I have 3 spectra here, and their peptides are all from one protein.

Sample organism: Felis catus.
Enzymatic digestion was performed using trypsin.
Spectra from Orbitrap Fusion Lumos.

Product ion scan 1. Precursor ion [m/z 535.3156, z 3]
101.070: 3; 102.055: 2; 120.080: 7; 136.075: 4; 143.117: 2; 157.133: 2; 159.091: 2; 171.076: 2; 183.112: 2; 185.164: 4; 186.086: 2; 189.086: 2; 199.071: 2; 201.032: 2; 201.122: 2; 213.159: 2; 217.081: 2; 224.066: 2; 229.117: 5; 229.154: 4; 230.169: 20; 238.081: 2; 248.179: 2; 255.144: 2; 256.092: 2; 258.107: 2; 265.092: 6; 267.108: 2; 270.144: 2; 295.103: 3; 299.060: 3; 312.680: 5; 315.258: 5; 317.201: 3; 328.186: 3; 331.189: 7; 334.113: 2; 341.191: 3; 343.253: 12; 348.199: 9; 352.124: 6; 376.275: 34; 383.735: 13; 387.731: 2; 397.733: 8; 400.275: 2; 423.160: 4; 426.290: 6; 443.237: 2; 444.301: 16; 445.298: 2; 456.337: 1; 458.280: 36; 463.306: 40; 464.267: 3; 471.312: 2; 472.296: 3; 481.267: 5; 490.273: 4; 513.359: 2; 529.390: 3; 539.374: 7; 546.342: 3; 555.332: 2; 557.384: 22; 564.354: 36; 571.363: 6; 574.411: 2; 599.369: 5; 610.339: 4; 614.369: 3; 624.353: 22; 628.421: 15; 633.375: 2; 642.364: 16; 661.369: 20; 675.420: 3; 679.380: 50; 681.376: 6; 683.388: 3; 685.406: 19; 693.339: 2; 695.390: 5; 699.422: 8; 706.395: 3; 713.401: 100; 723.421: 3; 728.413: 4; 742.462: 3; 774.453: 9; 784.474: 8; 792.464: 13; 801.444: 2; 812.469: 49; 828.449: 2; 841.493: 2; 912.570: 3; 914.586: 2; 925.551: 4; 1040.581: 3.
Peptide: [TMT6plex]-LDPSAVLDTSK[TMT6plex] (near certain)
Fragment annotation: {"171.076": "internal-TS-H2O", "185.164": "internal-VL-CO", "189.086": "internal-TS", "199.071": "internal-DT-H2O", "201.122": "internal-LD-CO", "213.159": "internal-VL", "217.081": "internal-DT", "229.117": "internal-LD", "230.169": "whole tag", "315.258": "a1+", "328.186": "internal-VLD", "331.189": "y4-H2O++", "343.253": "b1+", "376.275": "y1+", "387.731": "y5-H2O++", "445.298": "y2-H2O+", "458.280": "b2+", "463.306": "y2+", "546.342": "y3-H2O+", "555.332": "b3+", "564.354": "y3+", "614.369": "a4+", "624.353": "b4-H2O+", "642.364": "b4+", "661.369": "y4-H2O+", "679.380": "y4+", "685.406": "a5+", "695.390": "b5-H2O+", "713.401": "b5+", "774.453": "y5-H2O+", "784.474": "a6+", "792.464": "y5+", "812.469": "b6+", "925.551": "b7+", "1040.581": "b8+"}

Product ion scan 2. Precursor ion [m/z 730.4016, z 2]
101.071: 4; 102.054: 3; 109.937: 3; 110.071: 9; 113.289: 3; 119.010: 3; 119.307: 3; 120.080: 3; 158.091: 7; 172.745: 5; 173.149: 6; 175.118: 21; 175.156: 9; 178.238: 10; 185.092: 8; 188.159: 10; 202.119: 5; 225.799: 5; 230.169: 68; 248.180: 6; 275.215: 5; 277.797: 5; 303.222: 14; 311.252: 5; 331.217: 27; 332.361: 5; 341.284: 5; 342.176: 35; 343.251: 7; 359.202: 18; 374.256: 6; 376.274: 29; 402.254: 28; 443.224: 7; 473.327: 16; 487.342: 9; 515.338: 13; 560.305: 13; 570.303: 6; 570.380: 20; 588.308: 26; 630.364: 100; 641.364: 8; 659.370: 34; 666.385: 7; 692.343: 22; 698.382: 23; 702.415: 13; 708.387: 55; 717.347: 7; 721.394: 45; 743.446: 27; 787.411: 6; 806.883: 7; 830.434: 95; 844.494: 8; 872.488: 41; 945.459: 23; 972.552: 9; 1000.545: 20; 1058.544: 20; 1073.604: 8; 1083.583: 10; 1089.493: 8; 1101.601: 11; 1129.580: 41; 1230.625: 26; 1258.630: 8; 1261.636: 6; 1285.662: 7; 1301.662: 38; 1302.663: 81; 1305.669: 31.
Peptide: [TMT6plex]-TALDLEQTPSR (near certain)
Fragment annotation: {"101.071": "imm(Q)", "102.054": "imm(E)", "158.091": "y1-NH3+", "175.118": "y1+", "185.092": "internal-PS", "230.169": "whole tag", "303.222": "a1+", "331.217": "b1+", "342.176": "y3-NH3+", "359.202": "y3+", "374.256": "a2+", "402.254": "b2+", "443.224": "y4-NH3+", "487.342": "a3+", "515.338": "b3+", "570.303": "y5-H2O+", "588.308": "y5+", "630.364": "b4+", "717.347": "y6+", "721.394": "precursor-H2O++", "743.446": "b5+", "830.434": "y7+", "844.494": "a6+", "872.488": "b6+", "945.459": "y8+", "972.552": "a7+", "1000.545": "b7+", "1058.544": "y9+", "1073.604": "a8+", "1083.583": "b8-H2O+", "1101.601": "b8+", "1129.580": "y10+"}

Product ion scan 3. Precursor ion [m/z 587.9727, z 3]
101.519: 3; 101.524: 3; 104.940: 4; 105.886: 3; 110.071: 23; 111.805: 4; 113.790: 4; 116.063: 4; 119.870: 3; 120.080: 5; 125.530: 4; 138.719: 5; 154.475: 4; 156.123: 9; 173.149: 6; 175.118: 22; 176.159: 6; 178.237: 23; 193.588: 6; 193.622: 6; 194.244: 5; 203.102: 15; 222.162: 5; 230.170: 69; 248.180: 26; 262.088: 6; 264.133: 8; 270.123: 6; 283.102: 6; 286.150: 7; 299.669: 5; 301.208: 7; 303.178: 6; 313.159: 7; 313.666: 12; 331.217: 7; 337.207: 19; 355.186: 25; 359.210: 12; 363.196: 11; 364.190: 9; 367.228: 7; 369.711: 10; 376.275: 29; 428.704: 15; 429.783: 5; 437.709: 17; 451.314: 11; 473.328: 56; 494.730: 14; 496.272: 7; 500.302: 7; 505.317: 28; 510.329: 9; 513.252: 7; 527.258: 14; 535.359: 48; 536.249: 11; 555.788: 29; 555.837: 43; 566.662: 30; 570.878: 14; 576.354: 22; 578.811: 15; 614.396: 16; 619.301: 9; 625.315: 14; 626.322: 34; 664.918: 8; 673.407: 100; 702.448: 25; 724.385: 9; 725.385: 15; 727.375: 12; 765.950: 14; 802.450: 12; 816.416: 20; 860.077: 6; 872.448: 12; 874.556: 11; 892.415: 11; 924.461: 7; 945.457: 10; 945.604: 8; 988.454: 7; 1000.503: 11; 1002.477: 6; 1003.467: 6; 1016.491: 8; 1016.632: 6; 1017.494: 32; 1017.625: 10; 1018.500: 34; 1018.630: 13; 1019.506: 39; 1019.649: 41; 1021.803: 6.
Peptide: [TMT6plex]-HC[Carbamidomethyl]VTM[Oxidation]NTPAEK[TMT6plex] (near certain)
Fragment annotation: {"110.071": "imm(H)", "230.170": "whole tag", "264.133": "b2++", "313.666": "b3++", "337.207": "y4++", "355.186": "b4-H2O++", "364.190": "b4++", "367.228": "b1+", "376.275": "y1+", "428.704": "b5-H2O++", "437.709": "b5++", "494.730": "b6++", "505.317": "y2+", "527.258": "b2+", "536.249": "b7-H2O++", "576.354": "y3+", "626.322": "b3+", "673.407": "y4+", "727.375": "b4+", "988.454": "b6+", "1018.500": "y7-NH3+", "1019.506": "y7-NH3+ iso1"}

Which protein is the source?
PROP1-like PPR domain-containing protein (LRPPRC, A0ABI7XU63).

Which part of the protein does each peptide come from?
HCVTMNTPAEK (379-389), LDPSAVLDTSK (750-760), TALDLEQTPSR (1139-1149).

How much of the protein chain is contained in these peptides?
In residues: 33 of 1404, or 2%.